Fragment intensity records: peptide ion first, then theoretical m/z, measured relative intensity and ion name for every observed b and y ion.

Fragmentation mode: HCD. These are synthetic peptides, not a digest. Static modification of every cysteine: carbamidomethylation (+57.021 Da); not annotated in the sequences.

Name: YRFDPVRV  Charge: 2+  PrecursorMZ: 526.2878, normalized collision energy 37
    118.086 2 y1
    274.187 3 y2
    291.637 3 b4²⁺
    320.172 9 b2
    340.164 3 b5²⁺
    444.756 1 y7²⁺
    467.240 3 b3
    467.748 3 b7²⁺
    470.309 76 y4
    582.267 100 b4
    585.336 3 y5
    679.320 9 b5
    732.404 9 y6
    778.388 7 b6

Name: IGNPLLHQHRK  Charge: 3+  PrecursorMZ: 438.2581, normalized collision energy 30
    147.113 5 y1
    171.113 15 b2
    285.156 5 b3
    303.214 5 y2
    353.199 8 y5²⁺
    382.208 7 b4
    409.741 12 y6²⁺
    440.273 7 y3
    466.283 7 y7²⁺
    495.293 3 b5
    514.809 93 y8²⁺
    568.331 15 y4
    571.831 22 y9²⁺
    600.341 100 y10²⁺
    705.390 34 y5
    818.474 21 y6
    931.558 7 y7
    1028.611 6 y8

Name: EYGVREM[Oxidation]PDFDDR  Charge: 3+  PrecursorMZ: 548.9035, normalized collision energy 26
    175.119 10 y1
    276.624 2 y4²⁺
    290.146 24 y2
    293.113 5 b2
    382.664 45 y6²⁺
    405.173 12 y3
    456.182 2 y7²⁺
    552.241 44 y4
    598.754 42 y9²⁺
    648.288 8 y10²⁺
    667.268 14 y5
    676.799 100 y11²⁺
    758.330 9 y12²⁺
    764.321 71 y6

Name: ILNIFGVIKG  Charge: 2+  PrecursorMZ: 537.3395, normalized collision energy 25
    204.134 10 y2
    227.175 37 b2
    317.218 5 y3
    341.218 20 b3
    416.287 2 y4
    424.255 4 y8²⁺
    454.302 8 b4
    473.308 11 y5
    480.797 4 y9²⁺
    499.823 1 b9²⁺
    601.371 2 b5
    620.377 33 y6
    733.461 15 y7
    757.461 3 b7
    847.504 100 y8
    870.545 3 b8
    960.588 19 y9

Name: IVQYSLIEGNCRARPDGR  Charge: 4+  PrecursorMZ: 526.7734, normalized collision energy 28
    213.160 13 b2
    232.140 7 y2
    341.218 6 b3
    386.856 3 y10³⁺
    429.871 4 y11³⁺
    467.565 10 y12³⁺
    494.249 2 y8²⁺
    505.260 5 y13³⁺
    534.271 18 y14³⁺
    579.781 2 y10²⁺
    588.625 49 y15³⁺
    631.311 100 y16³⁺
    644.302 2 y11²⁺
    664.334 27 y17³⁺
    700.844 2 y12²⁺
    717.364 1 b12²⁺
    800.902 3 y14²⁺
    882.434 2 y15²⁺

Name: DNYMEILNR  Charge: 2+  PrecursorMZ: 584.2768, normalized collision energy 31
    175.119 10 y1
    230.077 86 b2
    289.162 15 y2
    393.140 26 b3
    402.246 33 y3
    469.742 1 y7²⁺
    515.330 50 y4
    524.181 3 b4
    644.373 100 y5
    653.224 3 b5
    775.413 92 y6
    938.476 45 y7

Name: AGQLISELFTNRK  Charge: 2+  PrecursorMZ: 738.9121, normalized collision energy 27
    129.066 7 b2
    147.113 3 y1
    257.124 63 b3
    303.214 2 y2
    370.208 67 b4
    417.257 8 y3
    483.293 20 b5
    497.769 2 y8²⁺
    518.305 18 y4
    554.311 10 y9²⁺
    570.325 5 b6
    610.854 16 y10²⁺
    665.373 29 y5
    665.859 6 b12²⁺
    674.883 13 y11²⁺
    699.367 7 b7
    778.457 24 y6
    812.451 3 b8
    907.500 20 y7
    959.520 3 b9
    994.532 100 y8
    1107.616 39 y9
    1220.700 11 y10
    1330.711 2 b12

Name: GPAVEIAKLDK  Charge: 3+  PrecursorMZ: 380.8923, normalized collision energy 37
    147.113 62 y1
    155.081 78 b2
    226.119 39 b3
    252.163 4 y4²⁺
    262.140 91 y2
    287.682 5 y5²⁺
    325.187 3 b4
    344.224 5 y6²⁺
    375.224 100 y3
    408.745 1 y7²⁺
    458.279 6 y8²⁺
    503.319 52 y4
    574.356 83 y5
    687.440 46 y6
    816.483 50 y7
    915.551 2 y8

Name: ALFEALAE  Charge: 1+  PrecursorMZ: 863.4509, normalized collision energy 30
    148.060 5 y1
    185.128 38 b2
    219.098 21 y2
    332.197 38 b3
    461.239 70 b4
    532.277 100 b5
    645.361 32 b6
    716.398 4 b7

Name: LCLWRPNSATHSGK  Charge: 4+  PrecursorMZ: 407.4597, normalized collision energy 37
    147.113 68 y1
    204.134 44 y2
    214.616 8 y4²⁺
    265.140 5 y5²⁺
    274.122 35 b2
    291.166 100 y3
    387.206 3 b3
    428.225 27 y4
    449.723 5 y9²⁺
    505.249 4 y13³⁺
    527.773 21 y10²⁺
    529.273 25 y5
    573.285 3 b4
    600.310 7 y6
    620.813 48 y11²⁺
    677.355 7 y12²⁺
    687.342 9 y7
    712.349 15 b12²⁺
    801.385 7 y8
    898.438 20 y9
    940.482 3 b7

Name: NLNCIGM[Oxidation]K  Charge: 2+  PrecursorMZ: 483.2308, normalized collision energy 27
    147.113 5 y1
    228.134 33 b2
    294.148 5 y2
    342.177 5 b3
    351.170 29 y3
    369.667 3 y6²⁺
    426.209 13 y7²⁺
    464.254 11 y4
    502.208 3 b4
    624.284 25 y5
    738.327 100 y6
    851.411 4 y7

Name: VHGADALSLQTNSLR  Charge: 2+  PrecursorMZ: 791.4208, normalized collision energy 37
    175.119 17 y1
    237.135 100 b2
    288.203 4 y2
    294.156 29 b3
    365.193 6 b4
    375.235 5 y3
    480.220 9 b5
    489.278 4 y4
    551.257 10 b6
    590.326 9 y5
    718.384 13 y6
    741.887 30 y14²⁺
    831.468 14 y7
    918.500 43 y8
    1031.584 25 y9
    1102.621 39 y10
    1217.648 24 y11
    1288.686 15 y12
    1345.707 89 y13

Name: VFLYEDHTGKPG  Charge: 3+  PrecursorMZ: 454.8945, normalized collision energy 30
    173.092 100 y2
    247.144 29 b2
    301.187 3 y3
    356.175 7 y7²⁺
    358.208 6 y4
    420.696 12 y8²⁺
    459.256 11 y5
    502.228 49 y9²⁺
    503.237 9 b8²⁺
    523.292 4 b4
    558.770 66 y10²⁺
    596.315 9 y6
    632.304 21 y11²⁺
    711.342 8 y7
    840.385 19 y8
    1003.448 19 y9